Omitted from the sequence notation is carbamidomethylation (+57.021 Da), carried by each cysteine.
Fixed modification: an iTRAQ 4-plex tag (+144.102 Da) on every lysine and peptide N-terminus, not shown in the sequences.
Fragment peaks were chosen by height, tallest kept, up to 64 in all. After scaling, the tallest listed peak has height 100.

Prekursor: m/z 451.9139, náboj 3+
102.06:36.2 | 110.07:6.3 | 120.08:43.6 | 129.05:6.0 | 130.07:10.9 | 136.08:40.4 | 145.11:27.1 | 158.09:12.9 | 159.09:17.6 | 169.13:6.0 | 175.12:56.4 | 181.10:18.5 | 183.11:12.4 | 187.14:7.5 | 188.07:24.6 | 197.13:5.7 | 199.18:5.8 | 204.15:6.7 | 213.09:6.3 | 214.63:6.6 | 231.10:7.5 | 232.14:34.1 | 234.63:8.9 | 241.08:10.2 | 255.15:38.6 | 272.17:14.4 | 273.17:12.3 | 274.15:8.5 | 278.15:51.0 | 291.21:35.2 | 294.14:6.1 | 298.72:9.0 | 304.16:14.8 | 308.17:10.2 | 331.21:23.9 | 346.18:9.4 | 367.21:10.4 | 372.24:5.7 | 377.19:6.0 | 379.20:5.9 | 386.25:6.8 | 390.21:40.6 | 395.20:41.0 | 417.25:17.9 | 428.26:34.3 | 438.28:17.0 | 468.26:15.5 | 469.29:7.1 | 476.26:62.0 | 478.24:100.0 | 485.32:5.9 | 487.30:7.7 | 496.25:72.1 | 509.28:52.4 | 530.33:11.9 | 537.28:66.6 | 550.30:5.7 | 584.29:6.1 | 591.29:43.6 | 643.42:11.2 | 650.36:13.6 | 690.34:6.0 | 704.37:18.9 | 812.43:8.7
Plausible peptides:
* STGFILDGFPR - 99%
Chemical formula: C60[13C]3H96N15[15N]O17; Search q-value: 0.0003; Source protein: Adenylate kinase 9 (Ak9, G3UYQ4); Location: 1102-1112; Precursor neutral mass: 1352.720 Da; Order not fixed by the main ion series: T2-G3, G8-F9
Ion assignments: 175.12 (y1), 272.17 (y2), 476.26 (y4), 591.29 (y5), 704.37 (y6), 232.14 (b1), 390.21 (b3), 537.28 (b4), 650.36 (b5), 158.09 (y1-17), 255.15 (y2-17), 204.15 (a1), 509.28 (a4), 120.08 (F immonium), 145.11 (cleaved tag)

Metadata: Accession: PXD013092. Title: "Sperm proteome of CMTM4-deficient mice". Sample source (organism): Mus musculus. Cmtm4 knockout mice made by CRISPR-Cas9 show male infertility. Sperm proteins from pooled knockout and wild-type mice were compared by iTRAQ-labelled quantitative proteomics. The sample: material: sperm; itraq mix: Cmtm4 knockout and wild type. Enzyme used for proteolysis: trypsin. These spectra were measured on Q Exactive.